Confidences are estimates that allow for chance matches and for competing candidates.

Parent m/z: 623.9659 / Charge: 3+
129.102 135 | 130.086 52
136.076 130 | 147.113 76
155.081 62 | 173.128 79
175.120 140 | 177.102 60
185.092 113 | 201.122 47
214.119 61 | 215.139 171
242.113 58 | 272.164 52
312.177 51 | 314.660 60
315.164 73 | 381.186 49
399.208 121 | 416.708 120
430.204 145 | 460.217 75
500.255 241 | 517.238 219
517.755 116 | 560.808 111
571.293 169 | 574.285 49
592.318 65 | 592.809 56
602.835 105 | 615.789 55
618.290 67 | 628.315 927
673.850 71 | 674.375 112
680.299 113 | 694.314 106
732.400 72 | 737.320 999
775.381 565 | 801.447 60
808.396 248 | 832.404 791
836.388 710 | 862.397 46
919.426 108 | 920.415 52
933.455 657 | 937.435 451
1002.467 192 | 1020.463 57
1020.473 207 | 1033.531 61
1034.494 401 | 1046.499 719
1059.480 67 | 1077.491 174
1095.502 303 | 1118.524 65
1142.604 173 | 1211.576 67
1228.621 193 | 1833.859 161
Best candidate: RGTDSYGVTTGFGATSHR
Confidence: 99%
Runners-up: none
Mods: none
Elemental formula: C78H120N26O28
Error: -0.4 ppm
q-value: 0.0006
Measured neutral mass: 1868.876 Da
Matched peaks: 175.12: y1; 312.18: y2; 399.21: y3; 500.26: y4; 571.29: y5; 628.32: y6; 314.66: y6^2+; 775.38: y7; 832.40: y8; 416.71: y8^2+; 933.46: y9; 1034.49: y10; 517.76: y10^2+; 430.20: b4; 517.24: b5; 680.30: b6; 737.32: b7; 836.39: b8; 937.44: b9; 1095.50: b11; 919.43: b9-H2O; 920.42: b9-NH3; 460.22: b9-H2O^2+; 1020.47: b10-H2O; 1077.49: b11-H2O; 808.40: a8; 618.29: precursor-NH3^3+; 173.13: int. VT-CO; 201.12: int. VT; 136.08: imm Y

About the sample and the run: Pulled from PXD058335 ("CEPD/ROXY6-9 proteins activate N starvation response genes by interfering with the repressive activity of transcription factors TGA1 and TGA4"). The origin of the sample is Arabidopsis thaliana. Recorded for this sample: strain: Col-0; material: root; treatment: biotin 150 µM, 1 h; extract: streptavidin pull-down of biotinylated proteins. Digestion was done with trypsin. Spectrometer: Q Exactive HF. Fragment m/z values are singly charged equivalents where a charge could be assigned, and as recorded otherwise.